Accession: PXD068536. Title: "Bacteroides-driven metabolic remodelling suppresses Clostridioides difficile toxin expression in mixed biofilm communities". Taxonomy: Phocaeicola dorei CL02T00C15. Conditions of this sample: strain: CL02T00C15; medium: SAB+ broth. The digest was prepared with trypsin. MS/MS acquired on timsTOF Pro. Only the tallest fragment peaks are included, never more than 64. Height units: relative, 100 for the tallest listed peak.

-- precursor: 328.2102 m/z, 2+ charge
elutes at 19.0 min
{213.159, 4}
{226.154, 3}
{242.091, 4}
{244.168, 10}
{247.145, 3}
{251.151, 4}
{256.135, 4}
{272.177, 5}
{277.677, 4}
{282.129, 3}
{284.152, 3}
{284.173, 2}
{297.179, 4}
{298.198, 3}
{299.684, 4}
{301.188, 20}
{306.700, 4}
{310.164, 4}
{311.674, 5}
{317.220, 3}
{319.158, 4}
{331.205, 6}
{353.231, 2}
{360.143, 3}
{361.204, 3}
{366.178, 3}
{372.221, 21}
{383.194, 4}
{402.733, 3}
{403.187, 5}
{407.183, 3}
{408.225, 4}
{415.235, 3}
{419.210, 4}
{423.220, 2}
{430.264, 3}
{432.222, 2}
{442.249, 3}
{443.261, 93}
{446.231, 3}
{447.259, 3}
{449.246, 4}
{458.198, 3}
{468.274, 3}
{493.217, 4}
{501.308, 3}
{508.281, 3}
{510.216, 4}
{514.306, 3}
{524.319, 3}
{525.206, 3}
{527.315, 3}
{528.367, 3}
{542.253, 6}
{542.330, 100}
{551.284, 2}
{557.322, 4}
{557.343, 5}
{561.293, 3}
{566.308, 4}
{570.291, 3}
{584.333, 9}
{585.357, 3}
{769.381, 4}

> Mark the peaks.
244.17 y2 +PK | 301.19 y3 +G | 372.22 y4 +A | 443.26 y5 +A | 542.33 y6 +V | 213.16 b2 +LV | 226.15 y2-H2O

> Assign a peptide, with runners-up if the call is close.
{"LVAAGPK": "secure"}

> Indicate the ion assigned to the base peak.
m/z 542.330 is assigned as y6, that is, the last 6 residues (VAAGPK), charge 1+.